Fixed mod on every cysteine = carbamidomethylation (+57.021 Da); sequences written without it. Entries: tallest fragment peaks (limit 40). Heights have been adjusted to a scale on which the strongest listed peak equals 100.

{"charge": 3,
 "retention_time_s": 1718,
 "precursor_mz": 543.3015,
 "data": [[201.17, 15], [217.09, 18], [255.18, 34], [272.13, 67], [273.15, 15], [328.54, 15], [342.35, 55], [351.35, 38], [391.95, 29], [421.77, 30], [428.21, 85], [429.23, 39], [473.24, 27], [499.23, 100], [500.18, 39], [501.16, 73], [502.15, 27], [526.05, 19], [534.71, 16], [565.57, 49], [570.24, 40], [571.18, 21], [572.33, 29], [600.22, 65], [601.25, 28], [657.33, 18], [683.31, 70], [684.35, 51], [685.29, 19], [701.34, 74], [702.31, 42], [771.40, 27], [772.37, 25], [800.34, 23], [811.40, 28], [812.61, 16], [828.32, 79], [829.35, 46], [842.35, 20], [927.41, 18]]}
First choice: RSGSIVTVGSNAAGVPR
How sure: 99%
Share of listed intensity explained: 73%
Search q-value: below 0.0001
Protein: 2,3-dihydro-2,3-dihydroxybenzoate dehydrogenase (dhbA, P39071)
Measured neutral mass: 1626.883 Da
Peak labels: {"y2": 272.13, "b7++": 351.35, "y4": 428.21, "a5 or b10++": 473.24, "y5": 499.23, "y5 M+1": 500.18, "b5": 501.16, "b5 M+1": 502.15, "b12++": 565.57, "y6": 570.24, "a6": 572.33, "b6": 600.22, "b6 M+1": 601.25, "b7-H2O": 683.31, "y7": 684.35, "y7 M+1": 685.29, "b7": 701.34, "b7 M+1": 702.31, "y8": 771.40, "b8": 800.34, "y9": 828.32, "y9 M+1": 829.35, "y10": 927.41}

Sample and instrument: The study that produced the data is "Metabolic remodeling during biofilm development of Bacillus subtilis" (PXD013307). Species: Bacillus subtilis subsp. subtilis NCIB 3610 = ATCC 6051 = DSM 10. Recorded for this sample: strain: NCIB 3610; material: pellicle biofilm cells; time: 28 h. Digest: trypsin. Fragmentation mode: HCD. The fragment scans are low resolution (about ±0.5 m/z).